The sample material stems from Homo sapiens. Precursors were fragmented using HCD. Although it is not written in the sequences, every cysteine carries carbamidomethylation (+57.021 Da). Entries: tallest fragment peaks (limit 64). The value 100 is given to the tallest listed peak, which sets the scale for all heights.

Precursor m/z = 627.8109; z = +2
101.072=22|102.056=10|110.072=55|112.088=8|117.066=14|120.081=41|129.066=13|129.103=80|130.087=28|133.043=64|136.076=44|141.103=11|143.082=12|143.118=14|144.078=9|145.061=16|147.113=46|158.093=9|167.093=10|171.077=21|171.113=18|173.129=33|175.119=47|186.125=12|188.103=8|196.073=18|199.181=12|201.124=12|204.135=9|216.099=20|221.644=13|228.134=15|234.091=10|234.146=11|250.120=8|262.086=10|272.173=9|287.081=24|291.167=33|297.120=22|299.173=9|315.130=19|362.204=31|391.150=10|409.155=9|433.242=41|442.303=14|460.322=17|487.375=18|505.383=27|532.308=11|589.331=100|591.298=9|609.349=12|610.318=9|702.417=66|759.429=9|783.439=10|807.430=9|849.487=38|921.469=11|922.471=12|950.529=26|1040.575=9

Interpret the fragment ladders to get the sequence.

The neutral mass is 1253.607 Da for the 2+ precursor at m/z 627.8109.

In the y series, reading runs from the C-terminus and begins at water plus a proton (19.018):
y1 147.113: +128.095 = K
y2 234.146: +87.033 = S
y3 291.167: +57.021 = G
y4 362.204: +71.037 = A
y5 433.242: +71.038 = A
y6 532.308: +99.066 = V
y7 589.331: +57.023 = G
y8 702.417: +113.086 = L/I
y9 849.487: +147.070 = F
y10 950.529: +101.042 = T
Final y -> MH+: 304.09 = a stretch that the mass alone does not identify

These steps get as far as [gap 304.09]TFLGVAAGSK, leaving the gaps open. I and L are not distinguished.

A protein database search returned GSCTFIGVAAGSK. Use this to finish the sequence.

The gap of 304.09 is GSC(+57.02), calculated 304.084.
Calculated mass 1253.607 Da; observed 1253.607 Da.

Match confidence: confident, 99%
Fragment matches: y(1) 147.113 | y(2) 234.146 | y(3) 291.167 | y(4) 362.204 | y(5) 433.242 | y(6) 532.308 | y(7) 589.331 | y(8) 702.417 | y(9) 849.487 | y(10) 950.529 | b(2) 145.061 | y(1)-H2O 129.103 | y(1)-NH3 130.087 | b(3)-H2O 287.081 | a(2) 117.066 | int(AGS) 216.099 | int(GVA) 228.134 | int(GVAA) 299.173 | int(CTF) 409.155 | imm(F) 120.081 | imm(C(cam)) 133.043